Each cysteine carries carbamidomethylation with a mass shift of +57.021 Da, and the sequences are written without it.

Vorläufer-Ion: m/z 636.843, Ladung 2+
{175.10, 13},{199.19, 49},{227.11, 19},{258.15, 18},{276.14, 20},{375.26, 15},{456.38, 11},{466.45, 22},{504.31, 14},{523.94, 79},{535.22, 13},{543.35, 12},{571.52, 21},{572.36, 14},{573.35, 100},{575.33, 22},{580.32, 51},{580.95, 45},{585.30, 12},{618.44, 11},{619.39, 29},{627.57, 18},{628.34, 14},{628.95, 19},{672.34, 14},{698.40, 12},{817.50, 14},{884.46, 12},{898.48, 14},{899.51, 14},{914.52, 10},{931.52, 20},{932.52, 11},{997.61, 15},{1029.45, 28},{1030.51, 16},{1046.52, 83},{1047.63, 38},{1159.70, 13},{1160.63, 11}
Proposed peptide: LLDNNKAEVEK (high)
Bond coverage: 8 of 10 | Neutral mass: 1271.671 Da | Residues whose order the peaks leave open: N5-K6, E10-K11
Labelled peaks: 199.19 = a2+, 227.11 = b2+, 258.15 = y2-H2O+, 276.14 = y2+, 375.26 = y3+, 456.38 = b4+, 466.45 = y8++, 504.31 = y4+, 523.94 = y9++, 571.52 = y10-H2O++, 575.33 = y5+, 580.32 = y10++, 698.40 = b6+, 817.50 = y7+, 898.48 = b8+, 914.52 = y8-NH3+, 931.52 = y8+, 932.52 = y8+ iso1, 997.61 = b9+, 1046.52 = y9+, 1047.63 = y9+ iso1, 1159.70 = y10+, 1160.63 = y10+ iso1

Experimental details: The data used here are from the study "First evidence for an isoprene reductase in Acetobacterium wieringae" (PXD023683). An anaerobic enrichment culture dominated by Acetobacterium wieringae (with a minor Comamonas sp.) was grown on H2/bicarbonate with or without isoprene to find proteins involved in isoprene reduction to methylbutene. Label-free comparative metaproteomics of replicate cultures from both conditions was combined with metagenome-assembled genomes. Pooled cell aggregates bead-beaten, 30 kDa filter washed, FASP with DTT/iodoacetamide and trypsin; nanoLC C18 30 min gradient, Orbitrap Fusion Lumos positive ESI data-dependent acquisition, label-free. Conditions of this sample: organism: enrichment culture (Acetobacterium wieringae and Comamonas sp.); material: cells; medium: H2/bicarbonate minimal medium; treatment: isoprene; time: 10 days. The digestion used trypsin. These are HCD spectra acquired on Orbitrap Fusion Lumos. Fragment m/z values are accurate only to about 0.5.